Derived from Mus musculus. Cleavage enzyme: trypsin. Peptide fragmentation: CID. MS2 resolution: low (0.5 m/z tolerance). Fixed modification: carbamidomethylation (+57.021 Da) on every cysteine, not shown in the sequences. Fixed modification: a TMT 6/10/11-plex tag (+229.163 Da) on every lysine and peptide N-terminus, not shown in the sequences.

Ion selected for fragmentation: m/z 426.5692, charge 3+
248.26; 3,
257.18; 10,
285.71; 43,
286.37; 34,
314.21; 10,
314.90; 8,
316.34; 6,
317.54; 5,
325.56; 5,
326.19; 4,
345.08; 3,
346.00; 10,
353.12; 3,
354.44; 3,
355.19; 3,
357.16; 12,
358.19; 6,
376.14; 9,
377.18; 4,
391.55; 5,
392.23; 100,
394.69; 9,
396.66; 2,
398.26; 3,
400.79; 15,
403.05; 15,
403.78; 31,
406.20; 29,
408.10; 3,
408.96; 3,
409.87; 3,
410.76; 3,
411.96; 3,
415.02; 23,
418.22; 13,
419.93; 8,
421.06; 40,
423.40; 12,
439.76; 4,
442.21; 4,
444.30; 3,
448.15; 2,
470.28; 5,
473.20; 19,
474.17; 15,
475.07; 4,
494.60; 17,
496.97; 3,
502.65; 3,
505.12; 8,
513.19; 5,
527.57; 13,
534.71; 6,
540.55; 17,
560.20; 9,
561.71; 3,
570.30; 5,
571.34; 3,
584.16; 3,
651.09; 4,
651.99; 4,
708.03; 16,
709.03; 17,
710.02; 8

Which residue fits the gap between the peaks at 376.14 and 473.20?
The peaks are 97.06 apart, matching proline (P) with residue mass 97.05.

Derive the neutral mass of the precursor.
1276.686 Da, obtained as 3 × (m/z − 1.00728).

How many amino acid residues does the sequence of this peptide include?
8 residues.

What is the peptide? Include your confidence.
CSSSGPPK
Estimated probability: 0.99
Other candidates: none found

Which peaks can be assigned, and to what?
285.71 is y(3)²⁺ | 314.21 is y(4)²⁺ | 376.14 is y(1) | 392.23 is y(6)-H2O²⁺ | 403.05 is b(6)²⁺ | 473.20 is y(2) | 570.30 is y(3) | 651.09 is b(4) | 708.03 is b(5)

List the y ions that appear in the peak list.
y1, y2, y3 and y4.

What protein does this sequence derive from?
Transmembrane protein 132A (Tmem132a, Q922P8), residues 906 to 913.

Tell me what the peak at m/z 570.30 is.
Assignment for m/z 570.30: y(3), i.e. the last 3 residues (PPK), charge 1+.

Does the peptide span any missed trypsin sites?
Missed cleavages: none.